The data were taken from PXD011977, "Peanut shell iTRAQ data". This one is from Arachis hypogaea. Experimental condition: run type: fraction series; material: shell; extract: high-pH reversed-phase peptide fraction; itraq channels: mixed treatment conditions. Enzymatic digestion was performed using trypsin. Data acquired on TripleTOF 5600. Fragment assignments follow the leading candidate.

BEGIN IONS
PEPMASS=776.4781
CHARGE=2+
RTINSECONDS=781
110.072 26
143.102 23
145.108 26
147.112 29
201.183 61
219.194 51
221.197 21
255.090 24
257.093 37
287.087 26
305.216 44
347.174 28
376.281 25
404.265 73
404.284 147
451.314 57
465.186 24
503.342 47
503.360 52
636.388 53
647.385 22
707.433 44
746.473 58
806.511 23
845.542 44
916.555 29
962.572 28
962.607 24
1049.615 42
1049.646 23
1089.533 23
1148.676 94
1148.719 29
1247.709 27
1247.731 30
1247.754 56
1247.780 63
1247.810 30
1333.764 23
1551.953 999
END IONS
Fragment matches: 376.281 (a1), 404.284 (b1), 451.314 (y1), 503.342 (b2), 636.388 (y4), 707.433 (y5), 746.473 (b5), 806.511 (y6), 845.542 (b6), 962.607 (y8), 1049.615 (y9), 1148.676 (y10)
Peptide call: [iTRAQ8plex]-VVSGVVAGGAK[iTRAQ8plex]
Match confidence: 0.99
Bond coverage: 7 of 10
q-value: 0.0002
Source protein: Uncharacterized protein (DS421_19g665770, A0A6B9VBK0)
Species: Arachis hypogaea
Precursor neutral mass: 1550.942 Da
Residues the ladder does not order: G4-V5, G8-A10